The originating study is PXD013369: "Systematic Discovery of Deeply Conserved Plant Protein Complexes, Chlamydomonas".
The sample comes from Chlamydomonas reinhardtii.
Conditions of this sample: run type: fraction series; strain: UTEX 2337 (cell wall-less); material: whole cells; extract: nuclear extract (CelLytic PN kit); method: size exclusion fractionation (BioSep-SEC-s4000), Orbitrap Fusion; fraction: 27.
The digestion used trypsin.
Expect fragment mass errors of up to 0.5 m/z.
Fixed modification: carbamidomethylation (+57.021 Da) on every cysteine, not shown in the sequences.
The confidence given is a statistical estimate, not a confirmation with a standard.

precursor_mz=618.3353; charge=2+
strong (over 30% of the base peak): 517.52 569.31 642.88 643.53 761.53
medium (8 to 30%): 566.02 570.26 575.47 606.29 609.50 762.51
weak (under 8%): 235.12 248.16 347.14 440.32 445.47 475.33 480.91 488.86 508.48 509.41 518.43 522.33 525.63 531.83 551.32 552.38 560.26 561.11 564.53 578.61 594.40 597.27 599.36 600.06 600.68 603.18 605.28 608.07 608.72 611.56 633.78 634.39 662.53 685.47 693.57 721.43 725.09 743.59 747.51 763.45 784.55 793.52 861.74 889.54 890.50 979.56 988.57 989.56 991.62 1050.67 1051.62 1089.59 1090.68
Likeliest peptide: SDGSKPIGFVTK
Posterior probability: 0.99
Runners-up: none
Modified residues: none; Elemental formula: C55H90N14O18; Precursor mass error: +0.2 ppm; Cleavages seen: 7 of 11
Labelled peaks:
m/z 248.16: y2
m/z 551.32: y5
m/z 761.53: y7
m/z 488.86: y9^2
m/z 517.52: y10^2
m/z 347.14: b4
m/z 475.33: b5
m/z 685.47: b7
m/z 988.57: b10
m/z 1089.59: b11
m/z 566.02: y11-H2O^2
m/z 609.50: prec-H2O^2
m/z 552.38: y5 13C
m/z 762.51: y7 13C
m/z 989.56: b10 13C
m/z 1090.68: b11 13C